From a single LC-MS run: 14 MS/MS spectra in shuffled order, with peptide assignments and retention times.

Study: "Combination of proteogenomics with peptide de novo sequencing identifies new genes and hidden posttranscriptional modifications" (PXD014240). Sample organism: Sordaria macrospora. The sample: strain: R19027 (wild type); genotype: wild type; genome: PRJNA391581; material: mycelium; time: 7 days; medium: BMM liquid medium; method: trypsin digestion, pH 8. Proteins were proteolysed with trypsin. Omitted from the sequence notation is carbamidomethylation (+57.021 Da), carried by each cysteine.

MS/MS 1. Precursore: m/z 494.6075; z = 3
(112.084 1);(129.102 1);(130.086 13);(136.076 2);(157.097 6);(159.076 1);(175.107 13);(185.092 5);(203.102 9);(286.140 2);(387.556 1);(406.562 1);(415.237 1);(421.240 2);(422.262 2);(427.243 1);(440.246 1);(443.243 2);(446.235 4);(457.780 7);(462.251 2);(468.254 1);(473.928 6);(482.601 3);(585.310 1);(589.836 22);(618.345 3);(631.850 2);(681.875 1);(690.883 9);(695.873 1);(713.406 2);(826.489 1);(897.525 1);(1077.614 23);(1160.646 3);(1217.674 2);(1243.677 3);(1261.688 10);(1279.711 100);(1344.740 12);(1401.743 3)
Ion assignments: 446.235 = y4+, 422.262 = y7++ +LKR, 457.780 = y8++ +A, 1077.614 = y9+ +Y, 589.836 = y10++ +T, 1279.711 = y11+ +T, 427.243 = y11+++, 690.883 = y12++ +T, 203.102 = b2+ +TT, 585.310 = y5-NH3+, 713.406 = y6-NH3+, 826.489 = y7-NH3+, 897.525 = y8-NH3+, 1160.646 = y10-H2O+, 631.850 = y11-NH3++, 681.875 = y12-H2O++, 185.092 = b2-H2O+, 286.140 = b3-H2O+, 175.107 = a2+, 136.076 = imm(Y)
Rank 1: TTTTYALKRPSSR
Probability: 0.99
Alternative assignments: none in contention
tR = 7.2 min

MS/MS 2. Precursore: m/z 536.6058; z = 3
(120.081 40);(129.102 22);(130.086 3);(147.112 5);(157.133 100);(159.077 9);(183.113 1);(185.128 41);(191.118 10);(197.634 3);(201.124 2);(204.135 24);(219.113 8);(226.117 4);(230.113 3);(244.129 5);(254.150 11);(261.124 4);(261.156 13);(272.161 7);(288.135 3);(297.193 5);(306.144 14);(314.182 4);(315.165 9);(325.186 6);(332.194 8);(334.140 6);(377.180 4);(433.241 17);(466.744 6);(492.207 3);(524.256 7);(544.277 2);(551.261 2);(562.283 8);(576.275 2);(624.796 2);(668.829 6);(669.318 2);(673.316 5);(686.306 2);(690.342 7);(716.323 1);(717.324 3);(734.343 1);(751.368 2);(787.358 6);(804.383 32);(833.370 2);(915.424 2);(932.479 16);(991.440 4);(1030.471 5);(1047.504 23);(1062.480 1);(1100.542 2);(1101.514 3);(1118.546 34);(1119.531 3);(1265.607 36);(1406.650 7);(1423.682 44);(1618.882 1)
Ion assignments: 147.112 = y1+ +K, 204.135 = y2+ +G, 332.194 = y3+ +Q, 433.241 = y4+ +T, 562.283 = y5+ +E, 690.342 = y6+ +Q, 804.383 = y7+ +N, 932.479 = y8+ +K, 466.744 = y8++, 1047.504 = y9+ +D, 524.256 = y9++, 1118.546 = y10+ +A, 1265.607 = y11+ +F, 668.829 = y12++ +A, 1423.682 = y13+ +S, 185.128 = b2+ +AL, 272.161 = b3+ +S, 129.102 = y1-H2O+, 130.086 = y1-NH3+, 314.182 = y3-H2O+, 315.165 = y3-NH3+, 544.277 = y5-H2O+, 673.316 = y6-NH3+, 787.358 = y7-NH3+, 1030.471 = y9-NH3+, 1100.542 = y10-H2O+, 1101.514 = y10-NH3+, 551.261 = y10-NH3++, 624.796 = y11-NH3++, 1406.650 = y13-NH3+, 254.150 = b3-H2O+, 325.186 = b4-H2O+, 157.133 = a2+, 159.077 = int(SA), 183.113 = int(LS-H2O), 191.118 = int(AF-CO), 201.124 = int(LS), 219.113 = int(AF), 230.113 = int(TQ), 244.129 = int(DK), 288.135 = int(SAF-H2O), 306.144 = int(SAF), 334.140 = int(FAD), 377.180 = int(SAFA), 120.081 = imm(F)
Rank 1: ALSAFADKNQETQGK
Probability: 0.99
Alternative assignments: none in contention
tR = 13.5 min

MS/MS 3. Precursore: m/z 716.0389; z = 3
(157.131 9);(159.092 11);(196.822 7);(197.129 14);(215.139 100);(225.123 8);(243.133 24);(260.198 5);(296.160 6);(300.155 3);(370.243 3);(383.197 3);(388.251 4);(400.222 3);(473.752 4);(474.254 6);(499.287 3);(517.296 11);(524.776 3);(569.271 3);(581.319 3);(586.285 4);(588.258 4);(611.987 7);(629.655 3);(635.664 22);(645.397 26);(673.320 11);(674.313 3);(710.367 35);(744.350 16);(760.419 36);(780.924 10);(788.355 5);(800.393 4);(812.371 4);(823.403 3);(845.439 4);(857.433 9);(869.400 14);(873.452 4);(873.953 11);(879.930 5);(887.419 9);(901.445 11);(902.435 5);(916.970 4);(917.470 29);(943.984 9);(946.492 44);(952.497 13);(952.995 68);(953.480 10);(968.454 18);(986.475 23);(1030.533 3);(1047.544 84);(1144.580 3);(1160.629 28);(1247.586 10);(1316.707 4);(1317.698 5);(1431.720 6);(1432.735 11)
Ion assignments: 260.198 = y2+ +IK, 388.251 = y3+ +Q, 517.296 = y4+ +E, 645.397 = y5+ +K, 760.419 = y6+ +D, 946.492 = y7+ +W, 473.752 = y7++, 1047.544 = y8+ +T, 1160.629 = y9+ +I, 1316.707 = y11+ +GV, 873.452 = y15++, 916.970 = y16++ +S, 952.497 = y17++ +A, 243.133 = b2+ +EI, 887.419 = b9+, 986.475 = b10+ +V, 879.930 = b16++, 370.243 = y3-H2O+, 499.287 = y4-H2O+, 1030.533 = y8-NH3+, 943.984 = y17-NH3++, 225.123 = b2-H2O+, 296.160 = b3-H2O+, 383.197 = b4-H2O+, 812.371 = b8-H2O+, 869.400 = b9-H2O+, 968.454 = b10-H2O+, 215.139 = a2+, 710.367 = p-NH3+++, 159.092 = imm(W)
Rank 1: EIASGEKDGVITWDKEQIK
Probability: 0.99
Alternative assignments: none in contention
tR = 36.8 min

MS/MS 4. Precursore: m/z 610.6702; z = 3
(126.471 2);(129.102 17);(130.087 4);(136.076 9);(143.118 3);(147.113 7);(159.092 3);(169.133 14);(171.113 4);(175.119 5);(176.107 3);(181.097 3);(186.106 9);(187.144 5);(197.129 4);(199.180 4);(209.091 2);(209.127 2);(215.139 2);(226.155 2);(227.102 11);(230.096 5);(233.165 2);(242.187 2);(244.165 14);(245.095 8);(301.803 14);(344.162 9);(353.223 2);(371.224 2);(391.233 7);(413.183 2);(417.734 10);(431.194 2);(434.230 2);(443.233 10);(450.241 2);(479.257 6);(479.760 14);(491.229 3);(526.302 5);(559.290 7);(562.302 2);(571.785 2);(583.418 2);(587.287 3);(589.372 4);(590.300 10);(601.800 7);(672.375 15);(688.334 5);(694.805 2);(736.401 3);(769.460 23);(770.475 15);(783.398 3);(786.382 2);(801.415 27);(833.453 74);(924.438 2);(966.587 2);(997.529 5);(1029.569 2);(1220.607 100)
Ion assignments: 147.113 = y1+ +K, 244.165 = y2+ +P, 391.233 = y3+ +F, 589.372 = y5+ +VV, 736.401 = y6+ +M(ox), 833.453 = y7+ +P, 1029.569 = y9+ +PV, 242.187 = b2+ +LK, 371.224 = b3+ +E, 559.290 = b5+ +MG, 672.375 = b6+ +L, 801.415 = b7+ +E, 997.529 = b9+ +PV, 129.102 = y1-H2O+, 130.087 = y1-NH3+, 226.155 = y2-H2O+, 769.460 = y7-CH4SO+, 786.382 = y14-NH3++, 353.223 = b3-H2O+, 783.398 = b7-H2O+, 344.162 = int(VPM(ox)), 431.194 = int(EMGL), 443.233 = int(VPM(ox)V), 590.300 = int(PM(ox)VVF)
Rank 1: LKEMGLEPVPM(ox)VVFPK
Probability: 0.99
Alternative assignments: none in contention
tR = 64.6 min

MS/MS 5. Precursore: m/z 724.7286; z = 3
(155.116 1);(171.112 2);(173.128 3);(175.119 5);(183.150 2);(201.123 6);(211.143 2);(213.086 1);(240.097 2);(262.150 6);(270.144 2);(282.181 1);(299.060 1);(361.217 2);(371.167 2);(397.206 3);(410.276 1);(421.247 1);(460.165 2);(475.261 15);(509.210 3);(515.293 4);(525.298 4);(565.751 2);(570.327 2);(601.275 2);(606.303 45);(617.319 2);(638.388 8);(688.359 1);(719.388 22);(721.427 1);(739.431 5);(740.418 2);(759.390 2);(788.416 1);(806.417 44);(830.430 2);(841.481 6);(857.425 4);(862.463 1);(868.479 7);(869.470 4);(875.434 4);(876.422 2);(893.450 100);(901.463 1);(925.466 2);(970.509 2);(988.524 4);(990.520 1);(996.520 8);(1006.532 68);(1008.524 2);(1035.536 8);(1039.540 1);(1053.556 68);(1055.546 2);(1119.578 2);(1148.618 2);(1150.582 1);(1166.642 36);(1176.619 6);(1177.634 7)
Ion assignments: 175.119 = y1+ +R, 262.150 = y2+ +S, 361.217 = y3+ +V, 475.261 = y4+ +N, 606.303 = y5+ +M, 719.388 = y6+ +L, 806.417 = y7+ +S, 893.450 = y8+ +S, 1006.532 = y9+ +L, 1176.619 = y11+ +GI, 410.276 = b4+, 525.298 = b5+ +D, 638.388 = b6+ +I, 739.431 = b7+ +T, 868.479 = b8+ +E, 996.520 = b9+ +Q, 1053.556 = b10+ +G, 1166.642 = b11+ +I, 788.416 = y7-H2O+, 875.434 = y8-H2O+, 876.422 = y8-NH3+, 988.524 = y9-H2O+, 759.390 = y14-NH3++, 721.427 = b7-H2O+, 1035.536 = b10-H2O+, 1148.618 = b11-H2O+, 990.520 = b19-H2O++, 171.112 = int(GI), 173.128 = int(LS-CO), 183.150 = int(PL-CO), 201.123 = int(LS), 211.143 = int(PL), 282.181 = int(PLA), 397.206 = int(PLAD)
Rank 1: KPLADITEQGILSSLMNVSR
Probability: 0.99
Alternative assignments: none in contention
tR = 81.9 min

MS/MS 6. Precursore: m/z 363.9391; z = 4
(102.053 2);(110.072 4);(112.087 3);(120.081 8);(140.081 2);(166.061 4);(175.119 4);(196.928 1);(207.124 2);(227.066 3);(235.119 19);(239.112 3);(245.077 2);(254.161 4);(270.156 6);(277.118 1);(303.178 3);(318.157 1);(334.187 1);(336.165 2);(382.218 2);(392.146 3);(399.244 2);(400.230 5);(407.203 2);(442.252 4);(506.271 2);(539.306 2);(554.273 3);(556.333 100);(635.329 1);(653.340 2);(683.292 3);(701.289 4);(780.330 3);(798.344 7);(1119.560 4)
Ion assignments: 175.119 = y1+ +R, 303.178 = y2+ +Q, 556.333 = y4+ +PR, 1119.560 = y9+, 334.187 = b3+ +VPH, 506.271 = b5+ +TA, 653.340 = b6+ +F, 442.252 = y3-NH3+, 539.306 = y4-NH3+, 270.156 = y4-NH3++, 635.329 = b6-H2O+, 207.124 = int(PH-CO), 227.066 = int(ED-H2O), 235.119 = int(PH), 239.112 = int(HT), 245.077 = int(ED), 254.161 = int(PR), 277.118 = int(FE), 318.157 = int(PHT-H2O), 336.165 = int(PHT), 382.218 = int(PRQ), 392.146 = int(FED), 407.203 = int(PHTA), 554.273 = int(PHTAF), 110.072 = imm(H), 112.087 = imm(R-NH3), 120.081 = imm(F)
Rank 1: VPHTAFEDPRQR
Probability: 0.99
Alternative assignments: none in contention
tR = 13.3 min

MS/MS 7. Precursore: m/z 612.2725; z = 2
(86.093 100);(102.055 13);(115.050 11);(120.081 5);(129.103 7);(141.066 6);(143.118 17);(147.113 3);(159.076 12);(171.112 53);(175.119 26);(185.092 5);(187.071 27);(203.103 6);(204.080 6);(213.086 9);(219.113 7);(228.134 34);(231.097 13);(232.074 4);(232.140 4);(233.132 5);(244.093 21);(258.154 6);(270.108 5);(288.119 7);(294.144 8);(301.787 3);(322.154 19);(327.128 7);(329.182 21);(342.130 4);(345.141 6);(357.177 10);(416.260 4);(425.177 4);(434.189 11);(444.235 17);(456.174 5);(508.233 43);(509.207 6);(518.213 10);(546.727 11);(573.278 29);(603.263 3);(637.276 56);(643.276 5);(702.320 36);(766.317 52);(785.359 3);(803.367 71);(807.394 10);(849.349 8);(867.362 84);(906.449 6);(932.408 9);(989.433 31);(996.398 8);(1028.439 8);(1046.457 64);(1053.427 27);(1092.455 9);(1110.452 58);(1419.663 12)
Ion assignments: 175.119 = y1+ +R, 322.154 = y2+ +M(ox), 508.233 = y3+ +W, 637.276 = y4+ +E, 766.317 = y5+ +E, 867.362 = y6+ +T, 434.189 = y6++, 1053.427 = y8+ +GE, 1110.452 = y9+ +G, 171.112 = b2+ +LG, 228.134 = b3+ +G, 357.177 = b4+ +E, 258.154 = y2-CH4SO+, 444.235 = y3-CH4SO+, 573.278 = y4-CH4SO+, 702.320 = y5-CH4SO+, 803.367 = y6-CH4SO+, 849.349 = y6-H2O+, 425.177 = y6-H2O++, 932.408 = y7-CH4SO+, 989.433 = y8-CH4SO+, 518.213 = y8-H2O++, 1046.457 = y9-CH4SO+, 546.727 = y9-H2O++, 143.118 = a2+, 329.182 = a4+, 603.263 = p-H2O++, 115.050 = int(GG), 159.076 = int(GE-CO), 187.071 = int(GE), 203.103 = int(ET-CO), 213.086 = int(ET-H2O), 231.097 = int(ET), 244.093 = int(GGE), 270.108 = int(GET-H2O), 288.119 = int(GET), 345.141 = int(GGET), 102.055 = imm(E)
Rank 1: LGGETEEWM(ox)R
Probability: 0.99
Alternative assignments: none in contention
tR = 25.0 min

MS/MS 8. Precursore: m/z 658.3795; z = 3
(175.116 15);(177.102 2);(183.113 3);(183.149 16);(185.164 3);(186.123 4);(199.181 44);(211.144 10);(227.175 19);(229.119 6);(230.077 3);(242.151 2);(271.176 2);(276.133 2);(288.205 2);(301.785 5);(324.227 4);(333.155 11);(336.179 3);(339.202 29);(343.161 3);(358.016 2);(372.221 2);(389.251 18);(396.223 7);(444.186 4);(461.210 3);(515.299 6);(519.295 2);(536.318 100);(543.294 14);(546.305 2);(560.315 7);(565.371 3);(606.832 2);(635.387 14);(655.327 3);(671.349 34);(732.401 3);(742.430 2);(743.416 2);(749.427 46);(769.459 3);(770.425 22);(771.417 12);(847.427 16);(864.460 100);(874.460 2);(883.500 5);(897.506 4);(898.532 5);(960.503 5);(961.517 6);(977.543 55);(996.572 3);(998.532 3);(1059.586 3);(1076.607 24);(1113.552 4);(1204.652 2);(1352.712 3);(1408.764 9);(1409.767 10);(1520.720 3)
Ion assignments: 175.116 = y1+ +R, 288.205 = y2+ +L, 389.251 = y3+ +T, 536.318 = y4+ +F, 635.387 = y5+ +V, 749.427 = y6+ +N, 864.460 = y7+ +D, 977.543 = y8+ +L, 1076.607 = y9+ +V, 1204.652 = y10+ +Q, 1408.764 = y12+ +GF, 227.175 = b2+ +LL, 324.227 = b3+ +P, 565.371 = b5+ +LQ, 769.459 = b7+ +GF, 897.506 = b8+ +Q, 996.572 = b9+ +V, 271.176 = y2-NH3+, 372.221 = y3-NH3+, 186.123 = y3-H2O++, 519.295 = y4-NH3+, 732.401 = y6-NH3+, 847.427 = y7-NH3+, 960.503 = y8-NH3+, 1059.586 = y9-NH3+, 199.181 = a2+, 183.149 = int(LP-CO), 211.144 = int(LP), 229.119 = int(LD), 230.077 = int(DN), 242.151 = int(LQ), 276.133 = int(FQ), 333.155 = int(QGF), 339.202 = int(PLQ), 343.161 = int(LDN), 396.223 = int(PLQG), 461.210 = int(QGFQ), 543.294 = int(PLQGF), 671.349 = int(PLQGFQ), 1409.767 = y12+ iso1
Rank 1: LLPLQGFQVLDNVFTLR
Probability: 0.99
Alternative assignments: none in contention
tR = 123.0 min

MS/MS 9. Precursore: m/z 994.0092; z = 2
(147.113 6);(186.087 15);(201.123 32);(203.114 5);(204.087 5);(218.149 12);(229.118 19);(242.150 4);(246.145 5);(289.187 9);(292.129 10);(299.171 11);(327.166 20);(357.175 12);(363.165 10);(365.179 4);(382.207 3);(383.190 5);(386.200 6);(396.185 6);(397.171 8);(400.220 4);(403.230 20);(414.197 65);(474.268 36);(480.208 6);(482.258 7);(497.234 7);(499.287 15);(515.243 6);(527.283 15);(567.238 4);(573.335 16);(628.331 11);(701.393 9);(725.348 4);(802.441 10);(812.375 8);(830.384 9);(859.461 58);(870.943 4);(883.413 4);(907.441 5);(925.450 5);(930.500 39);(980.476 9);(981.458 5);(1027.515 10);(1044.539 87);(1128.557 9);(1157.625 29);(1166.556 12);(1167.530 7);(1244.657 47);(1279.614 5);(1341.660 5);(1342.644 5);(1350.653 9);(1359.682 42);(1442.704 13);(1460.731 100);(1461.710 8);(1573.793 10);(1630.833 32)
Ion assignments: 147.113 = y1+ +K, 218.149 = y2+ +A, 289.187 = y3+ +A, 403.230 = y4+ +N, 474.268 = y5+ +A, 573.335 = y6+ +V, 701.393 = y7+ +Q, 802.441 = y8+ +T, 859.461 = y9+ +G, 930.500 = y10+ +A, 1044.539 = y11+ +N, 1157.625 = y12+ +I, 1244.657 = y13+ +S, 1359.682 = y14+ +D, 1460.731 = y15+ +T, 1630.833 = y17+ +GL, 229.118 = b2+ +DI, 357.175 = b3+ +Q, 414.197 = b4+ +G, 527.283 = b5+ +L, 628.331 = b6+ +T, 830.384 = b8+ +DS, 1128.557 = b11+ +INA, 386.200 = y4-NH3+, 1027.515 = y11-NH3+, 1341.660 = y14-H2O+, 1342.644 = y14-NH3+, 870.943 = y18-H2O++, 396.185 = b4-H2O+, 397.171 = b4-NH3+, 725.348 = b7-H2O+, 812.375 = b8-H2O+, 201.123 = a2+, 499.287 = a5+, 186.087 = int(QG), 242.150 = int(IQ), 299.171 = int(IQG), 400.220 = int(QGLT)
Rank 1: DIQGLTDSINAGTQVANAAK
Probability: 0.99
Alternative assignments: none in contention
tR = 61.5 min

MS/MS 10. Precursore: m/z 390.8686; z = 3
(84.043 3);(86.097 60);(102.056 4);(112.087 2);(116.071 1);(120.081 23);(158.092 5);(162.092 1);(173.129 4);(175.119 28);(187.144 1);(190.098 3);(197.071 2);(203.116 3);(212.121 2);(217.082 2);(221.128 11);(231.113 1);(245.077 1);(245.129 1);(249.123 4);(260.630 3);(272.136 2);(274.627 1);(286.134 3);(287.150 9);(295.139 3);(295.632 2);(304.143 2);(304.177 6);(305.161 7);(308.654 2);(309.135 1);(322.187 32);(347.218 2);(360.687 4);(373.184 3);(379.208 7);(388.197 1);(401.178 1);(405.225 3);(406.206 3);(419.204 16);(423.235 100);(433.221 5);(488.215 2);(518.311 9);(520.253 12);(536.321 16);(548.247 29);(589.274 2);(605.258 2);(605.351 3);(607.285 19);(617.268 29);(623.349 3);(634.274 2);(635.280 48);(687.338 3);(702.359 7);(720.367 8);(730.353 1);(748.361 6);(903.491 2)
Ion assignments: 175.119 = y1+ +R, 322.187 = y2+ +F, 423.235 = y3+ +T, 212.121 = y3++, 536.321 = y4+ +L, 623.349 = y5+ +S, 304.177 = b2+ +FR, 419.204 = b3+ +D, 548.247 = b4+ +E, 274.627 = b4++, 635.280 = b5+ +S, 748.361 = b6+ +L, 158.092 = y1-NH3+, 305.161 = y2-NH3+, 405.225 = y3-H2O+, 406.206 = y3-NH3+, 203.116 = y3-H2O++, 518.311 = y4-H2O+, 287.150 = b2-NH3+, 617.268 = b5-H2O+, 309.135 = b5-H2O++, 730.353 = b6-H2O+, 520.253 = a4+, 607.285 = a5+, 720.367 = a6+, 217.082 = int(ES), 221.128 = int(TF-CO), 231.113 = int(TF-H2O), 245.077 = int(DE), 249.123 = int(TF), 272.136 = int(RD), 401.178 = int(RDE), 84.043 = imm(E-H2O), 86.097 = imm(L/I), 102.056 = imm(E), 112.087 = imm(R-NH3), 120.081 = imm(F)
Rank 1: FRDESLTFR
Probability: 0.99
Alternative assignments: none in contention
tR = 27.9 min

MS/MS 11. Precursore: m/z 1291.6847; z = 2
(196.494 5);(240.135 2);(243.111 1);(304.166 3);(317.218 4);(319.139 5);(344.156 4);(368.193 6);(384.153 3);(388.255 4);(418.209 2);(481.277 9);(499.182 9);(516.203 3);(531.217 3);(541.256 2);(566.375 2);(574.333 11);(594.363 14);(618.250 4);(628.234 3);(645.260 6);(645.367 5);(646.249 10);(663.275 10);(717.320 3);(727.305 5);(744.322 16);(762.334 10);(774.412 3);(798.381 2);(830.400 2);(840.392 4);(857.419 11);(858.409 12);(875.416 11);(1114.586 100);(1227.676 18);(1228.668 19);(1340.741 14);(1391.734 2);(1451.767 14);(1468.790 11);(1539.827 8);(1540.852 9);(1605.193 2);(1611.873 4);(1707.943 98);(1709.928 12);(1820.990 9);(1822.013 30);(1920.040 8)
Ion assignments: 317.218 = y3+ +GLK, 388.255 = y4+ +A, 574.333 = y5+ +W, 645.367 = y6+ +A, 774.412 = y7+ +E, 1114.586 = y11+, 1227.676 = y12+ +L, 1340.741 = y13+ +I, 1539.827 = y15+ +AQ, 1707.943 = y17+ +PA, 516.203 = b6+, 663.275 = b7+ +F, 762.334 = b8+ +V, 875.416 = b9+ +L, 1468.790 = b15+, 499.182 = b6-NH3+, 645.260 = b7-H2O+, 646.249 = b7-NH3+, 744.322 = b8-H2O+, 857.419 = b9-H2O+, 858.409 = b9-NH3+, 1451.767 = b15-NH3+, 240.135 = int(PAA), 243.111 = int(GAN), 304.166 = int(GFV), 319.139 = int(NGF), 344.156 = int(TGAN), 368.193 = int(PAAQ), 418.209 = int(NGFV), 481.277 = int(PAAQI), 541.256 = int(PSGVEA), 594.363 = int(PAAQIL), 1228.668 = y12+ iso1
Rank 1: DTGANGFVLPAAQILPSGVEAWAGLK
Probability: 0.99
Alternative assignments: none in contention
tR = 112.7 min

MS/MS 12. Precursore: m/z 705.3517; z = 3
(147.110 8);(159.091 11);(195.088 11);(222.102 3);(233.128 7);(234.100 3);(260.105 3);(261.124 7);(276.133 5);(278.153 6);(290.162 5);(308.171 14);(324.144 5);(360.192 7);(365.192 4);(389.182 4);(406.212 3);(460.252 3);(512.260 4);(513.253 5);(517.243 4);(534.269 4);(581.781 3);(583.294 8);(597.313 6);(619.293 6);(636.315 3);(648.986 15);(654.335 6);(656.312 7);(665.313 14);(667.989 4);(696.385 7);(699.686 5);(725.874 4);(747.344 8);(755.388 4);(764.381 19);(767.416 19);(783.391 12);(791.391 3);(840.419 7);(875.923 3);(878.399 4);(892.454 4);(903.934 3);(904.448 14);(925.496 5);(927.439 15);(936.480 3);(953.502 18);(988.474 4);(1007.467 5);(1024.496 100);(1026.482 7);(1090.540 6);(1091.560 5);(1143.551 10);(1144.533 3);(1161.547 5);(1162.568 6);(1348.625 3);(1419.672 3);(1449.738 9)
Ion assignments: 147.110 = y1+ +K, 278.153 = y2+ +M, 406.212 = y3+ +Q, 534.269 = y4+ +Q, 665.313 = y5+ +M, 764.381 = y6+ +V, 927.439 = y7+ +Y, 1024.496 = y8+ +P, 1161.547 = y9+ +H, 903.934 = y15++, 308.171 = b3+ +IGH, 365.192 = b4+ +G, 512.260 = b5+ +F, 583.294 = b6+ +A, 696.385 = b7+ +L, 767.416 = b8+ +A, 953.502 = b9+ +W, 1090.540 = b10+ +H, 1449.738 = b13+ +PYV, 261.124 = y2-NH3+, 389.182 = y3-NH3+, 517.243 = y4-NH3+, 747.344 = y6-NH3+, 1007.467 = y8-NH3+, 1144.533 = y9-NH3+, 290.162 = b3-H2O+, 925.496 = a9+, 699.686 = p-NH3+++, 195.088 = int(GH), 260.105 = int(MQ), 276.133 = int(GFA), 324.144 = int(WH), 360.192 = int(PYV), 619.293 = int(PYVMQ), 159.091 = imm(W)
Rank 1: IGHGFALAWHPYVMQQMK
Probability: 0.99
Alternative assignments: none in contention
tR = 57.5 min

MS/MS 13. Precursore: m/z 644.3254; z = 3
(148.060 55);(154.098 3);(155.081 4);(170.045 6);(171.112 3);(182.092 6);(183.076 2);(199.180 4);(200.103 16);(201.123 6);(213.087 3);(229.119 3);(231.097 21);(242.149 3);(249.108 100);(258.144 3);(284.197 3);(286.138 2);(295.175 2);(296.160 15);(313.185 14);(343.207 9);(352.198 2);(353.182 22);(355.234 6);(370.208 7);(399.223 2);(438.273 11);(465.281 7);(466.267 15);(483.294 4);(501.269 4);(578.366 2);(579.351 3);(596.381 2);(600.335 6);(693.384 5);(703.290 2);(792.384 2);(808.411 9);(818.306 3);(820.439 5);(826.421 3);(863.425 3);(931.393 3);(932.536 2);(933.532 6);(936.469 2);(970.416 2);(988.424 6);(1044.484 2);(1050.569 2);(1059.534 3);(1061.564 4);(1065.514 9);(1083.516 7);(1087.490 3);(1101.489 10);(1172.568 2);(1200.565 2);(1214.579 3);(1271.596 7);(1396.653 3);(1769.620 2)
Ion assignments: 148.060 = y1+ +E, 249.108 = y2+ +T, 200.103 = b2+ +QA, 313.185 = b3+ +L, 370.208 = b4+ +G, 483.294 = b5+ +L, 596.381 = b6+ +L, 826.421 = b8+ +DD, 1083.516 = b10+ +QE, 792.384 = b15++, 231.097 = y2-H2O+, 182.092 = b2-H2O+, 183.076 = b2-NH3+, 295.175 = b3-H2O+, 296.160 = b3-NH3+, 352.198 = b4-H2O+, 353.182 = b4-NH3+, 465.281 = b5-H2O+, 466.267 = b5-NH3+, 578.366 = b6-H2O+, 579.351 = b6-NH3+, 693.384 = b7-H2O+, 808.411 = b8-H2O+, 936.469 = b9-H2O+, 1065.514 = b10-H2O+, 1396.653 = b13-NH3+, 171.112 = int(LG), 201.123 = int(VT), 229.119 = int(LD), 242.149 = int(ALG), 258.144 = int(EK), 284.197 = int(LGL), 286.138 = int(DLG), 355.234 = int(ALGL), 399.223 = int(GLLD)
Rank 1: QALGLLDDQEKSDLGVTE
Probability: 0.99
Alternative assignments: none in contention
tR = 61.9 min

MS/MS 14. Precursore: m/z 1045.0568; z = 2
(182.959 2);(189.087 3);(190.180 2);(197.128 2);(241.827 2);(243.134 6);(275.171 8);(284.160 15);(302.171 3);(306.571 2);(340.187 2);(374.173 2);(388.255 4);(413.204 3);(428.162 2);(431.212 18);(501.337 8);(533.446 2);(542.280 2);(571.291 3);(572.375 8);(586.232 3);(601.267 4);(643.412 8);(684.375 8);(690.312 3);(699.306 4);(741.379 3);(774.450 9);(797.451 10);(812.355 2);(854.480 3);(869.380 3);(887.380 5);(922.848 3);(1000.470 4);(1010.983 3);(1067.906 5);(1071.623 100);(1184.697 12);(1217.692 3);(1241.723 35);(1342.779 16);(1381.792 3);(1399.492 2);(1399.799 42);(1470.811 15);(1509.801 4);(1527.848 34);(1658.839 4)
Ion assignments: 275.171 = y3+ +GAK, 388.255 = y4+ +L, 501.337 = y5+ +L, 572.375 = y6+ +A, 643.412 = y7+ +A, 774.450 = y8+ +M, 1071.623 = y11+ +PSL, 1184.697 = y12+ +L, 1241.723 = y13+ +G, 1342.779 = y14+ +T, 1399.799 = y15+ +G, 1470.811 = y16+ +A, 1527.848 = y17+ +G, 189.087 = b2+ +ST, 302.171 = b3+ +I, 431.212 = b4+ +E, 690.312 = b7+ +MGA, 1381.792 = y15-H2O+, 284.160 = b3-H2O+, 413.204 = b4-H2O+, 601.267 = b6-H2O+, 887.380 = b10-H2O+, 1000.470 = b11-H2O+, 243.134 = int(IE), 374.173 = int(IEM), 571.291 = int(PSLMAA)
Rank 1: STIEMGAGTGLPSLMAALLGAK
Probability: 0.99
Alternative assignments: none in contention
tR = 111.9 min